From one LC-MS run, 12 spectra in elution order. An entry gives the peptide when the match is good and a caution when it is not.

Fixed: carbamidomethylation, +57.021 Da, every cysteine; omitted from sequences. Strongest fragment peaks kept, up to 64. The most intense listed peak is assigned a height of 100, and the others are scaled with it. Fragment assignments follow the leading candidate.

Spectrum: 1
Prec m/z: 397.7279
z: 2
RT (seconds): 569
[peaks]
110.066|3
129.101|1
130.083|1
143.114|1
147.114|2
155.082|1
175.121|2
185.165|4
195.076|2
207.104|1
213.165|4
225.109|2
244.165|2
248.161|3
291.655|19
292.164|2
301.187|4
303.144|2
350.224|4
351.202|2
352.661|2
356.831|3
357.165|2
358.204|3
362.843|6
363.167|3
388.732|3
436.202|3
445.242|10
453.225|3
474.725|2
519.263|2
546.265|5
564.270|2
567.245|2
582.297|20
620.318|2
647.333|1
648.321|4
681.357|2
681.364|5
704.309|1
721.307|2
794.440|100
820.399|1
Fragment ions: [(147.114, "y1"), (301.187, "y3"), (358.204, "y4"), (445.242, "y5"), (582.297, "y6"), (291.655, "y6^2"), (681.364, "y7"), (350.224, "b3"), (129.101, "y1-H2O"), (185.165, "a2"), (388.732, "precursor-H2O^2")]
Leading candidate: LVHSGPGK, almost certain
Molecular formula: C35H59N11O10 | Theoretical neutral mass: 793.4446 Da | Precursor mass error: -4.3 ppm | Bond coverage: 6 of 7 | Residues the ladder does not order: P6-G7

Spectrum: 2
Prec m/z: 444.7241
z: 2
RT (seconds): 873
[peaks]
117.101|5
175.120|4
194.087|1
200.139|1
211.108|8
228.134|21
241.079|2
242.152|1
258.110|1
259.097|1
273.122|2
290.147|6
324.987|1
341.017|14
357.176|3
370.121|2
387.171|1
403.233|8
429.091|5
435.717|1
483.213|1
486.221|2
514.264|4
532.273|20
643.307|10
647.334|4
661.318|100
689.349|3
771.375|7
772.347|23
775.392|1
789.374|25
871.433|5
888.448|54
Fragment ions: [(175.120, "y1"), (290.147, "y2"), (403.233, "y3"), (532.273, "y4"), (661.318, "y5"), (789.374, "y6"), (228.134, "b2"), (357.176, "b3"), (486.221, "b4"), (273.122, "y2-NH3"), (514.264, "y4-H2O"), (643.307, "y5-H2O"), (771.375, "y6-H2O"), (772.347, "y6-NH3"), (211.108, "b2-NH3"), (200.139, "a2"), (435.717, "precursor-H2O^2"), (888.448, "precursor"), (258.110, "QE internal")]
Leading candidate: VQEEIDR, almost certain
Molecular formula: C36H61N11O15 | Theoretical neutral mass: 887.4349 Da | Precursor mass error: -1.4 ppm | Bond coverage: 6 of 6 | Residues the ladder does not order: none

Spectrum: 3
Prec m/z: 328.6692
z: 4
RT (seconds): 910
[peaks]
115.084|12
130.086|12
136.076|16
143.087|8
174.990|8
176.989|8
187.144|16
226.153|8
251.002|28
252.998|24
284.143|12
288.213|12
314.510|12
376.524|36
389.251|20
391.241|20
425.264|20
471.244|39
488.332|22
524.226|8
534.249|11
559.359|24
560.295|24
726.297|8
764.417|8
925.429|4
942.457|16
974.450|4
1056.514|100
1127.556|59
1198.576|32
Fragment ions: [(471.244, "y7^2"), (1056.514, "y8"), (1127.556, "y9"), (376.524, "y9^3"), (1198.576, "y10"), (764.417, "y6-NH3")]
Leading candidate: LAADCAHELRR, highly likely
Molecular formula: C53H90N20O17S | Theoretical neutral mass: 1310.6514 Da | Precursor mass error: -2.8 ppm | Bond coverage: 4 of 10 | Residues the ladder does not order: C5-R11

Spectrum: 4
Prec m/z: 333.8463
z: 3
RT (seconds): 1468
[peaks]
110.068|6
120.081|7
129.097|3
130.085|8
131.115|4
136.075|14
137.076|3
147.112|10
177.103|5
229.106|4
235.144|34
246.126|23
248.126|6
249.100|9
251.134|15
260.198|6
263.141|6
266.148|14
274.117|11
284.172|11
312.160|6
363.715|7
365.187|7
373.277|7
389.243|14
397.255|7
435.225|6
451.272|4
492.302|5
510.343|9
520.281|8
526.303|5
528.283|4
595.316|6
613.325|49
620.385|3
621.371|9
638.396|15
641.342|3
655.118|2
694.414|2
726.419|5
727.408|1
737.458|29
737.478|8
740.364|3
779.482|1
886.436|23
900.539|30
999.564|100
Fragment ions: [(147.112, "y1"), (284.172, "y2"), (397.255, "y3"), (526.303, "y4"), (613.325, "y5"), (726.419, "y6"), (363.715, "y6^2"), (886.436, "y7"), (274.117, "b2"), (130.085, "y1-NH3"), (595.316, "y5-H2O"), (246.126, "a2"), (110.068, "imm. H")]
Leading candidate: LCLSEIHK, almost certain
Molecular formula: C43H74N12O13S | Theoretical neutral mass: 998.5219 Da | Precursor mass error: -4.8 ppm | Bond coverage: 7 of 7 | Residues the ladder does not order: none

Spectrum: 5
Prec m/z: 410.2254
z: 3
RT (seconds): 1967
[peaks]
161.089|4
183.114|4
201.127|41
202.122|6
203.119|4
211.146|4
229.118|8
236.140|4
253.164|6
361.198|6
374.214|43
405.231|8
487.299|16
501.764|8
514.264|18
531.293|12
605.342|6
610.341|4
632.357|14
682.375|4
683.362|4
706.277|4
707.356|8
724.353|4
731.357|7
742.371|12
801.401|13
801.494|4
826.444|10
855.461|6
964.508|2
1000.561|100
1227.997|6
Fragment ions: [(374.214, "y3"), (487.299, "y4"), (731.357, "y6"), (1000.561, "y8"), (229.118, "b2"), (742.371, "b6"), (855.461, "b7"), (724.353, "b6-H2O"), (201.127, "a2"), (514.264, "LRED internal")]
Leading candidate: DLLREDLAQR, highly likely
Molecular formula: C51H89N17O18 | Theoretical neutral mass: 1227.6571 Da | Precursor mass error: -2.3 ppm | Bond coverage: 4 of 9 | Residues the ladder does not order: D1-L2, L3-R4, E5-D6, A8-R10

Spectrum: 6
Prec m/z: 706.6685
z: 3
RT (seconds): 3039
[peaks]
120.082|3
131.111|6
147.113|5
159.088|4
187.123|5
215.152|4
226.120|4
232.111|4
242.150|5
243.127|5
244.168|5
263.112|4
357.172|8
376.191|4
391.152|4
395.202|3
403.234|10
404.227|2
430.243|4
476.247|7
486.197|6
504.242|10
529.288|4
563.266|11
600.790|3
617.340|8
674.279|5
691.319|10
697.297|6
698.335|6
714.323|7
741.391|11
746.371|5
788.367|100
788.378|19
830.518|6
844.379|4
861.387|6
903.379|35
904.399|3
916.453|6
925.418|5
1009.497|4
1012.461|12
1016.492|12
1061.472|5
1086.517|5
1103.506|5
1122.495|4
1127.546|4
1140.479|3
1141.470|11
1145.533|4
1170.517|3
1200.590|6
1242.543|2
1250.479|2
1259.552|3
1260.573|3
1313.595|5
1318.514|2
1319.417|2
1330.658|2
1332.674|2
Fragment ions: [(403.234, "y3"), (563.266, "y4"), (691.319, "y5"), (788.367, "y6"), (1016.492, "y8"), (1145.533, "y9"), (1259.552, "y10"), (242.150, "b2"), (357.172, "b3"), (504.242, "b4"), (617.340, "b5"), (674.279, "y5-NH3"), (1242.543, "y10-NH3"), (1313.595, "b11-NH3"), (476.247, "a4"), (226.120, "PQ internal"), (486.197, "NQNE internal"), (120.082, "imm. F")]
Leading candidate: IQDFLNQNELDPQCVER, almost certain
Molecular formula: C89H140N26O32S | Theoretical neutral mass: 2116.9848 Da | Precursor mass error: -0.5 ppm | Bond coverage: 11 of 16 | Residues the ladder does not order: I1-Q2, N6-Q7, L10-D11, V15-R17

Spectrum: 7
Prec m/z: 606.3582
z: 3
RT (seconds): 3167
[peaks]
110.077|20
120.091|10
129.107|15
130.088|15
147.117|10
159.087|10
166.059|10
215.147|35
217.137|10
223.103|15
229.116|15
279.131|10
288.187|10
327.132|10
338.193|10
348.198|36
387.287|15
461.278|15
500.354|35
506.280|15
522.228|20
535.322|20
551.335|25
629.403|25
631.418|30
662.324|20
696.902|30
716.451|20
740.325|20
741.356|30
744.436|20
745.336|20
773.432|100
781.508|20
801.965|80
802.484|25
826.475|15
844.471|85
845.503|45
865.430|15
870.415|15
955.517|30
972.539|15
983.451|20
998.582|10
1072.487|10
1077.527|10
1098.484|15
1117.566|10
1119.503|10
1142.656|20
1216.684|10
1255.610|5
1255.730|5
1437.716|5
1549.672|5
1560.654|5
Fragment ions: [(500.354, "y4"), (629.403, "y5"), (972.539, "y9"), (1142.656, "y11"), (1255.730, "y12"), (696.902, "y13^2"), (801.965, "y15^2"), (551.335, "b11^2"), (826.475, "y8-H2O"), (955.517, "y9-NH3"), (744.436, "y14-H2O^2")]
Leading candidate: LTPLHLAVQAGSEIIVR, almost certain
Molecular formula: C82H141N23O23 | Theoretical neutral mass: 1816.0571 Da | Precursor mass error: -2.4 ppm | Bond coverage: 8 of 16 | Residues the ladder does not order: L1-T2, P3-L4, A7-V8, Q9-G11, I14-R17

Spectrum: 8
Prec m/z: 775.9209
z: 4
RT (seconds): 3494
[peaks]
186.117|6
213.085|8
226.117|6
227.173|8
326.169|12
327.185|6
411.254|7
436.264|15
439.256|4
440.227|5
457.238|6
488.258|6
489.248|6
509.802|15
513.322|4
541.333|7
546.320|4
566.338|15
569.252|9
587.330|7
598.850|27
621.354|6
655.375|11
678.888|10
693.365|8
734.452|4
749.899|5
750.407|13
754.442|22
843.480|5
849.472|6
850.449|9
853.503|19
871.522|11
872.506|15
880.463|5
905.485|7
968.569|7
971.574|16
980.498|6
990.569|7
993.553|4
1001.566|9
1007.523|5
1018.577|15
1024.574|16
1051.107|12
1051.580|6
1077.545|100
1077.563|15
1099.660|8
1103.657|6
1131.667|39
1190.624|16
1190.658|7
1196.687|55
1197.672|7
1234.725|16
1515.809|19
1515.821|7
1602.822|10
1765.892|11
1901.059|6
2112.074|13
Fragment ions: [(750.407, "y7"), (849.472, "y8"), (980.498, "y9"), (1077.563, "y10"), (1190.658, "y11"), (1515.809, "y14"), (1602.822, "y15"), (1765.892, "y16"), (541.333, "b5"), (655.375, "b6"), (754.442, "b7"), (853.503, "b8"), (1024.574, "b10"), (1234.725, "b12"), (749.899, "y14-NH3^2"), (326.169, "PDI internal"), (439.256, "PDIL internal")]
Leading candidate: KADIINVVNGPITYSPDILPMVGPHQGVR, almost certain
Molecular formula: C139H226N38O40S | Theoretical neutral mass: 3099.6539 Da | Precursor mass error: +0.2 ppm | Bond coverage: 14 of 28 | Residues the ladder does not order: K1-I5, N9-G10, P11-I12, P16-I18, G23-R29

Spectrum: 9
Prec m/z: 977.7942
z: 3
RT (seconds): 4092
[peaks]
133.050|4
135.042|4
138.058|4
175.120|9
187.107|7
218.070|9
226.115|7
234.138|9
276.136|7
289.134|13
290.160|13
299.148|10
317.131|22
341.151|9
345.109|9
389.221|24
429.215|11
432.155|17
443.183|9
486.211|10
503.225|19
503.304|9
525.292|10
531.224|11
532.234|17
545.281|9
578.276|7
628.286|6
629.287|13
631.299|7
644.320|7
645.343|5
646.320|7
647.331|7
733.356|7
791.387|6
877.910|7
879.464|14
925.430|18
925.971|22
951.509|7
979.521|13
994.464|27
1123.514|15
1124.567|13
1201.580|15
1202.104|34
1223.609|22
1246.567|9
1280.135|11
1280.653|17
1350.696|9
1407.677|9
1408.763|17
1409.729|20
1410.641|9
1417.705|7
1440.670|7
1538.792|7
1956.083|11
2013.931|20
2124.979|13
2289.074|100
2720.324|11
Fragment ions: [(175.120, "y1"), (389.221, "y3"), (879.464, "y7"), (1123.514, "y9"), (1350.696, "y11"), (925.430, "y16^2"), (432.155, "b4"), (531.224, "b5"), (644.320, "b6"), (791.387, "b7"), (187.107, "a2")]
Leading candidate: DVCGVLFQYPDTEGKVEDFTELVDR, highly likely
Molecular formula: C129H195N31O45S | Theoretical neutral mass: 2930.3644 Da | Precursor mass error: -1.2 ppm | Bond coverage: 10 of 24 | Residues the ladder does not order: D1-G4, Q8-Y9, P10-G14, K15-V16, E17-D18, F19-L22, V23-D24

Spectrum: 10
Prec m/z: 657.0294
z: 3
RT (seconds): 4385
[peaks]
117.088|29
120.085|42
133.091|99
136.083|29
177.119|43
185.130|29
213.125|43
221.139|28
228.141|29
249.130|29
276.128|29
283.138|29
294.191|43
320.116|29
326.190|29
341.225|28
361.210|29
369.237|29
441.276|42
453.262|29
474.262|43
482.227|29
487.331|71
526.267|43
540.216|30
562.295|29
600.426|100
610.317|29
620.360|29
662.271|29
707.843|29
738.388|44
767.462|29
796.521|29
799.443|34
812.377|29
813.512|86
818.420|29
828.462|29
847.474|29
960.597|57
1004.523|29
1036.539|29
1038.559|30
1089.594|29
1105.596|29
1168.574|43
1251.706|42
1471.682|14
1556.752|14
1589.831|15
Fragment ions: [(487.331, "y4"), (813.512, "y7"), (960.597, "y8"), (1251.706, "y11"), (828.462, "y15^2"), (185.130, "b2")]
Leading candidate: ALETGVFGAYFNVLINLK, highly likely
Molecular formula: C94H145N21O25 | Theoretical neutral mass: 1968.0720 Da | Precursor mass error: -2.9 ppm | Bond coverage: 6 of 17 | Residues the ladder does not order: A1-L2, T4-F7, G8-Y10, N12-L14, I15-K18

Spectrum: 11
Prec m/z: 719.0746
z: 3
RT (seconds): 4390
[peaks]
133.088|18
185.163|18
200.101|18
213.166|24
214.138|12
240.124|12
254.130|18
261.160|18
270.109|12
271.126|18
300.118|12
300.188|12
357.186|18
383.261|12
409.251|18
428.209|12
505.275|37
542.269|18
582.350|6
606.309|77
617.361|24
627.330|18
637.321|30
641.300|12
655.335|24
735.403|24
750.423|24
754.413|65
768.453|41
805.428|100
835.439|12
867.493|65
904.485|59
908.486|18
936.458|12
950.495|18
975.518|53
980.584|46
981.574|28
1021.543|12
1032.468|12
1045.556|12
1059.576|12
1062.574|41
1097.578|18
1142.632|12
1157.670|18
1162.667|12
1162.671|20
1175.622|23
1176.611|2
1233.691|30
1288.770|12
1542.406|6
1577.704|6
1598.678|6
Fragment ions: [(261.160, "y2"), (505.275, "y4"), (805.428, "y7"), (904.485, "y8"), (975.518, "y9"), (1062.574, "y10"), (1175.622, "y11"), (383.261, "b4"), (754.413, "b9"), (867.493, "b10"), (980.584, "b11"), (1162.671, "b13-H2O"), (185.163, "a2"), (200.101, "AQ internal")]
Leading candidate: LVIGGAGGELIISAVAQTIMNK, highly likely
Molecular formula: C95H167N25O29S | Theoretical neutral mass: 2154.2082 Da | Precursor mass error: -2.9 ppm | Bond coverage: 10 of 21 | Residues the ladder does not order: L1-G4, G5-E9, A16-T18, I19-M20, N21-K22

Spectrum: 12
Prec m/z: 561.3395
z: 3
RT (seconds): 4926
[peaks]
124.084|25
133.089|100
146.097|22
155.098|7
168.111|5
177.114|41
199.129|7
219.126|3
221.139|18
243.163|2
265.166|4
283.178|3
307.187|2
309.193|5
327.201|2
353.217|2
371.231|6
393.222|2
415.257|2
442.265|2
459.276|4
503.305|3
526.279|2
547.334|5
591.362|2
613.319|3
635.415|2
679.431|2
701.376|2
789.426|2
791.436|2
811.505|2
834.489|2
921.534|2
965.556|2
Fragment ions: [(199.129, "y3^2"), (353.217, "b4")]
Leading candidate: GPVVPKPQLLQQHIK, about even

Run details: Digest: trypsin.